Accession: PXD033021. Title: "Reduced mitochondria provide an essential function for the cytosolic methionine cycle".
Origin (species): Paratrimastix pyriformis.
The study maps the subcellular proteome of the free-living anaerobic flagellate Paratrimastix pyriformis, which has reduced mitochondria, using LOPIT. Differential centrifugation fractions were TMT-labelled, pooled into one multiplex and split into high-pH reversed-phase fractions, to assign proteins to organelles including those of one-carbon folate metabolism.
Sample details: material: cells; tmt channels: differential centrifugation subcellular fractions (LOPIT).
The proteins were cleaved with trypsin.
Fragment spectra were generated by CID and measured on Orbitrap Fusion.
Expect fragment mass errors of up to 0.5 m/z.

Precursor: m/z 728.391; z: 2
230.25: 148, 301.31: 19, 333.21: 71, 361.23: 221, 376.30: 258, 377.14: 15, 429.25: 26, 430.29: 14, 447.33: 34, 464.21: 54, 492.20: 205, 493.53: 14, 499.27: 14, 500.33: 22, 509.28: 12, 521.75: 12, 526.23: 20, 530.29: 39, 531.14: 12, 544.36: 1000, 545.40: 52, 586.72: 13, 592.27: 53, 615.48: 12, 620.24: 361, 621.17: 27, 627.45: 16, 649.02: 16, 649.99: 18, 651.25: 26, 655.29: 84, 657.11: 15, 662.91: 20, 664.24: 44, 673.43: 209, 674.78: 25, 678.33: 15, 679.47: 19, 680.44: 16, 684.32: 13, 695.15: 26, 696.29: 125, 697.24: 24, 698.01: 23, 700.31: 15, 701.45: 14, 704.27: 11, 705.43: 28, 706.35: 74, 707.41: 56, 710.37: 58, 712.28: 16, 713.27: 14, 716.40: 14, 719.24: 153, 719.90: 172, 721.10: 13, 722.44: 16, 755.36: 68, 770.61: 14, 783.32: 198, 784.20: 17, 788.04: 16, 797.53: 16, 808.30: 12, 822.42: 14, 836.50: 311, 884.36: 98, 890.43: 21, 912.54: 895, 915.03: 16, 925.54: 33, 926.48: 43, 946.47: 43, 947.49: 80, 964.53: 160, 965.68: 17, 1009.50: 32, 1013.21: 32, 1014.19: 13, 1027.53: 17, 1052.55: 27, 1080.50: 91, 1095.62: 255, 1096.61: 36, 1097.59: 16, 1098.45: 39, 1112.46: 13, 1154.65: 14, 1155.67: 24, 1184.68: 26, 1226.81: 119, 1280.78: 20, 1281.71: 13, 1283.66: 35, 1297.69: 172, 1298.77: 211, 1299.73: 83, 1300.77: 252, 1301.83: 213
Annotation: 376.30 = y1 +K(+229.16), 447.33 = y2 +A, 544.36 = y3 +P, 673.43 = y4 +E, 836.50 = y5 +Y, 964.53 = y6 +Q, 1095.62 = y7 +M, 361.23 = b1 +(+229.16)-M, 492.20 = b2 +M, 620.24 = b3 +Q, 783.32 = b4 +Y, 912.54 = b5 +E, 1009.50 = b6 +P, 1080.50 = b7 +A, 429.25 = y2-H2O, 946.47 = y6-H2O, 947.49 = y6-NH3, 333.21 = a1, 464.21 = a2, 592.27 = a3, 755.36 = a4, 1052.55 = a7, 719.24 = parent-H2O(2+), 377.14 = y1 M+1, 545.40 = y3 M+1, 621.17 = b3 M+1, 784.20 = b4 M+1, 965.68 = y6 M+1, 1096.61 = y7 M+1
Best hit: (+229.16)-MMQYEPAK(+229.16)
Reliability: near certain
Formula: C59[13C]8H108N12[15N]2O17S2
Calculated monoisotopic mass: 1454.7667 Da
Matched intensity: 63%
Cleavages seen: 7 of 7
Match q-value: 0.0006
Order taken from the database: none